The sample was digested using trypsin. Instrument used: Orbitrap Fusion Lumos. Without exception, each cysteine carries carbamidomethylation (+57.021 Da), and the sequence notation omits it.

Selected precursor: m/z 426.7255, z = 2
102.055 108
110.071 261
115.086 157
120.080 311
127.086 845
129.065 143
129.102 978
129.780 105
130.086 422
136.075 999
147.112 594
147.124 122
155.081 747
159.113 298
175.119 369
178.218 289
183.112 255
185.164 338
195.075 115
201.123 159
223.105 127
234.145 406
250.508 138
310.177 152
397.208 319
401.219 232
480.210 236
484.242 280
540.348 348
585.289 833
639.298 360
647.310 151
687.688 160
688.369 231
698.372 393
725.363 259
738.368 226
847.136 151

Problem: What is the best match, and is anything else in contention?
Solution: GPITSYSK
Probability: 0.99

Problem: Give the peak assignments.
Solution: 127.086 a2, 129.102 y1-H2O, 130.086 y1-NH3, 136.075 imm. Y, 147.112 y1, 155.081 b2, 234.145 y2, 397.208 y3, 484.242 y4, 585.289 y5, 698.372 y6

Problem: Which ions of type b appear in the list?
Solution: b2.

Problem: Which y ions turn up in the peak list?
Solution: y1, y2, y3, y4, y5 and y6.

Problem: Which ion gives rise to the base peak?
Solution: m/z 136.075, ion imm. Y, the immonium ion of tyrosine.

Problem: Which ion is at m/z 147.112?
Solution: The signal at m/z 147.112 corresponds to y1, namely the last residue (K), charge 1+.